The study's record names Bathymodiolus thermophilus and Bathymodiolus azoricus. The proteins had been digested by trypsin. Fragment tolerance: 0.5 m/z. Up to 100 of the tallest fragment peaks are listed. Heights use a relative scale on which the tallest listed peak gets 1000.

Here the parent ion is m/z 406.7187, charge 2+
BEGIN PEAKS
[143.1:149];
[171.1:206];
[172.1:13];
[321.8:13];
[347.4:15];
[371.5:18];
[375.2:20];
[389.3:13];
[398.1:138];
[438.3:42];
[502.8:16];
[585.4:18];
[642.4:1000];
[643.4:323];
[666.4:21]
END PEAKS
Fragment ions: [(143.1, "a(2)"), (171.1, "b(2)"), (375.2, "b(4)"), (398.1, "parent-H2O^2"), (438.3, "y(3)"), (642.4, "y(5)"), (643.4, "y(5)+i"), (666.4, "b(6)")]
Hits:
1. AVGFYQK	very strong, 99%
Modifications: none
Molecular formula: C39H57N9O10
Calculated monoisotopic mass: 811.4228 Da
Error: +0.0 ppm
Backbone bonds with an ion: 3 of 6
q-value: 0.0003
Precursor neutral mass: 811.423 Da